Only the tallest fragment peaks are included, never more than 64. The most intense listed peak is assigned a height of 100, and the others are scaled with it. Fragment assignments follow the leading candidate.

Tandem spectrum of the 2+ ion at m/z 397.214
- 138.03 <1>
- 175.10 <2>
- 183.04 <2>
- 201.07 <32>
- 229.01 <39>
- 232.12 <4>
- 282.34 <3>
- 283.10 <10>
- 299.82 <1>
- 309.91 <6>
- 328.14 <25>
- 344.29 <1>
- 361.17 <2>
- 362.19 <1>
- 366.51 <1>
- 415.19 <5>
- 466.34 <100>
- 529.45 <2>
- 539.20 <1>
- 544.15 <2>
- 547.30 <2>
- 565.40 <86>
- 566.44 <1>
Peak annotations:
175.10: y1
232.12: y2
466.34: y4
565.40: y5
283.10: y5(2+)
229.01: b2
328.14: b3
415.19: b4
547.30: y5-18
201.07: a2
566.44: y5 iso1
Leading candidate: DLVSFGR (very high, 99%)
Mods: none; Elemental formula: C35H56N10O11; Calculated mass: 792.4130 Da; Protein match: Petrobactin import ATP-binding protein YclP (yclP, P94420); Position in protein: 94-100; Species: Bacillus subtilis; Neutral mass: 792.413 Da; Order not fixed by the main ion series: D1-L2

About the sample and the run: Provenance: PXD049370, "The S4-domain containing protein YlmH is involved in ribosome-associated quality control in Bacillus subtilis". Organism: Bacillus subtilis subsp. subtilis str. 168. The protein sample was treated with trypsin for digestion. MS/MS acquired on Q Exactive Plus. Fragment m/z values are accurate only to about 0.5.